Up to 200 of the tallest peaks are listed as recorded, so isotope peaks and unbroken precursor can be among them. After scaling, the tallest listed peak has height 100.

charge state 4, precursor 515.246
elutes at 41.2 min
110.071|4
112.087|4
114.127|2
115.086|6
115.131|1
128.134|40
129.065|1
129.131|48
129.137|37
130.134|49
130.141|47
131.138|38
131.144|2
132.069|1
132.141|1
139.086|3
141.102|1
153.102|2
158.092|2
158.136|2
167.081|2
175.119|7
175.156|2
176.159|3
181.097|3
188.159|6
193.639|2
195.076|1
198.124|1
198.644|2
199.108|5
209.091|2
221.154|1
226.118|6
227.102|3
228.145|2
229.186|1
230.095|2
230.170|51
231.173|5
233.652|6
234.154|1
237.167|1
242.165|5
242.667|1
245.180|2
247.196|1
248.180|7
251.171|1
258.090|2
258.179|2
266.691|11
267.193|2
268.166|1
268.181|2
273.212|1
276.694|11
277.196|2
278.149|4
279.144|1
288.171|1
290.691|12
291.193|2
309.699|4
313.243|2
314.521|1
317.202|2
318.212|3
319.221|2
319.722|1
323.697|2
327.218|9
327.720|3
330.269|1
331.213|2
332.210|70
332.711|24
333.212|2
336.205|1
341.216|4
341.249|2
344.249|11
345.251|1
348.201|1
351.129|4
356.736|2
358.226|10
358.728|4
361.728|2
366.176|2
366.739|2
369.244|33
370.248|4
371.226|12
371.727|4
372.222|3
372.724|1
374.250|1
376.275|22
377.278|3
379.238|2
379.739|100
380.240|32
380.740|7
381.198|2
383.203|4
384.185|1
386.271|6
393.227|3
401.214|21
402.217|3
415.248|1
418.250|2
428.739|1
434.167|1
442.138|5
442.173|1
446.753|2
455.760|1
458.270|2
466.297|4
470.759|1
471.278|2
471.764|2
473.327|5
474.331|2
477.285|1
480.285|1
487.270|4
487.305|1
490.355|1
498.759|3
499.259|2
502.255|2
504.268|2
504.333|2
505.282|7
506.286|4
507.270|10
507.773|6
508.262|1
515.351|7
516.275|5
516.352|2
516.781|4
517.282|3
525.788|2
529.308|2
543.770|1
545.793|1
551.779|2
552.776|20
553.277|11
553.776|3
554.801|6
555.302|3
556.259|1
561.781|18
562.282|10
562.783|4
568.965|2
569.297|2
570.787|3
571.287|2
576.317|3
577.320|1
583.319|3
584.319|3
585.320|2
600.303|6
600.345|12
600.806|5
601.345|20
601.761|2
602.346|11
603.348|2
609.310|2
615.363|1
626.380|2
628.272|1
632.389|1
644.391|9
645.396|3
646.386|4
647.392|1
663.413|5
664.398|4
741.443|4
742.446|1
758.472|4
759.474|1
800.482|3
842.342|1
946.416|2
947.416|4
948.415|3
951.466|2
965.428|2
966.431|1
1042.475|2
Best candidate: [TMT6plex]-RPPT[Phospho]PC[Carbamidomethyl]S[Phospho]DPERK[TMT6plex] (confident, 99%)
Molecular formula: C75[13C]8H140N22[15N]2O30P2S
Monoisotopic mass: 2056.9572 Da
Intensity explained: 58%
Species: Homo sapiens
Order taken from the database: P5-D8
Annotated peaks:
ion	m/z
imm(R-NH3)	112.09
tag reporter	128.13
tag reporter	129.13
tag reporter	129.14
tag reporter	130.13
tag reporter	130.14
tag reporter	131.14
tag reporter	131.14
tag reporter M+1	132.14
b1 2+	193.64
internal PE-CO	199.11
internal PE-H2O	209.09
internal PE	227.10
internal PC[Carbamidomethyl]-CO	230.10
intact tag	230.17
intact tag M+1	231.17
b2-NH3 2+	233.65
b2-NH3 2+ M+1	234.15
b2 2+	242.17
b2 2+ M+1	242.67
internal PC[Carbamidomethyl]	258.09
y2-NH3 2+	258.18
y2 2+	266.69
y2 2+ M+1	267.19
b3 2+	290.69
b3 2+ M+1	291.19
y3 2+	331.21
b4-H3PO4 2+	332.21
b4-H3PO4 2+ M+1	332.71
b4-H3PO4 2+ M+2	333.21
y4-NH3 2+	371.23
y4-NH3 2+ M+1	371.73
y1	376.28
y1 M+1	377.28
y4 2+	379.74
y4 2+ M+1	380.24
y4 2+ M+2	380.74
b4 2+	381.20
internal PER	383.20
b1	386.27
y5-NH3 2+	428.74
b2-NH3	466.30
y6-H3PO4 2+	471.76
y7-H3PO4 2+	551.78
y8-H3PO4 2+	600.30
y8-H3PO4 2+ M+1	600.81
b8-H3PO4 2+	601.76
y3-NH3	644.39
y3-NH3 M+1	645.40
b4-H3PO4	663.41
y4-NH3	741.44
y4-NH3 M+1	742.45
y4	758.47
y4 M+1	759.47

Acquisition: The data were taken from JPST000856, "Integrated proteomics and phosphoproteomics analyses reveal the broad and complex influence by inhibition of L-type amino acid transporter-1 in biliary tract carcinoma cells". The biological material was derived from Homo sapiens. Experimental condition: strain: KKU-100; material: biliary tract cancer cells; extract: IMAC phosphopeptide enrichment. Proteins were subjected to digestion with trypsin. Tandem mass spectra were obtained on Q Exactive.